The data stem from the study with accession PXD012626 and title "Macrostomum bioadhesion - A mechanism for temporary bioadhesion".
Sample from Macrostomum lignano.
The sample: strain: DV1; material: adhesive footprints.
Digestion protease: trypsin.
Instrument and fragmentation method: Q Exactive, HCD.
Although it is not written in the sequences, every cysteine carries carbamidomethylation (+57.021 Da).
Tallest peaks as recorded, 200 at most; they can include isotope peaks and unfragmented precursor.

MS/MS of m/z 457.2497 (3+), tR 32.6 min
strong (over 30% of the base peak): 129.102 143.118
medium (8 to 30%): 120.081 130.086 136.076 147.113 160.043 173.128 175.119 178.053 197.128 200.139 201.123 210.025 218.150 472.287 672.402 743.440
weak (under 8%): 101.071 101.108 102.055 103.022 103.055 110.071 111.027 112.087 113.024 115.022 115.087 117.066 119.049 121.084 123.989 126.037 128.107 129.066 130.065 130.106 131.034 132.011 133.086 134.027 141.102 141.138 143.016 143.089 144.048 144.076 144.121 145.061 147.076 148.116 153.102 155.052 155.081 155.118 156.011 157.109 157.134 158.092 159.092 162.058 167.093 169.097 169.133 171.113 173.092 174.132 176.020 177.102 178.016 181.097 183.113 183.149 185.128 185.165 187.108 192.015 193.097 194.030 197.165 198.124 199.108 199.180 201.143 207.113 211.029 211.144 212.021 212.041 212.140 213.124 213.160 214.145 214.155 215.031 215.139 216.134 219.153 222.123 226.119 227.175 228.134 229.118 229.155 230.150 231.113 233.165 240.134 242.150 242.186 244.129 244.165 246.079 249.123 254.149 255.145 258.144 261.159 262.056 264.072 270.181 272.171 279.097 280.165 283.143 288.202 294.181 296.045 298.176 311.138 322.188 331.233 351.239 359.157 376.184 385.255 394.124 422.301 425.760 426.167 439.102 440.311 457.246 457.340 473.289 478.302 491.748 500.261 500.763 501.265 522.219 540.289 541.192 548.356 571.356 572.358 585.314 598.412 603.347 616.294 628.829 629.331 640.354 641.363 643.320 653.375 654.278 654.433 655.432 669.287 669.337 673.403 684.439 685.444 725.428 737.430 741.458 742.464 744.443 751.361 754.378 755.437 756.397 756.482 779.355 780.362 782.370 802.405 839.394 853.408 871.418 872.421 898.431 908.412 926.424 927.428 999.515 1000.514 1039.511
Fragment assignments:
mz,ion
147.113,y1
218.150,y2
331.233,y3
478.302,y4
641.363,y5
756.397,y6
871.418,y7
999.515,y8
500.261,y8++
585.314,y10++
628.829,y11++
201.123,b2
258.144,b3
1039.511,b9
129.102,y1-H2O
130.086,y1-NH3
200.139,y2-H2O
853.408,y7-H2O
491.748,y8-NH3++
183.113,b2-H2O
240.134,b3-H2O
173.128,a2
230.150,a3
457.246,precursor+++
359.157,int KDD
394.124,int DDY
426.167,int DYF
522.219,int KDDY
541.192,int DDYF
101.108,imm K
120.081,imm F
136.076,imm Y
121.084,imm F iso1
130.106,y1-H2O iso1
148.116,y1 iso1
174.132,a2 iso1
201.143,y2-H2O iso1
219.153,y2 iso1
500.763,y8++ iso1
501.265,y8++ iso2
629.331,y11++ iso1
872.421,y7 iso1
1000.514,y8 iso1
Putative peptide: ISGIKDDYFIAK
Match confidence: high
Other possibilities: none
Formula: C64H100N14O19
Precursor mass error: -1.2 ppm
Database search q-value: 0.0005
Observed mass: 1368.727 Da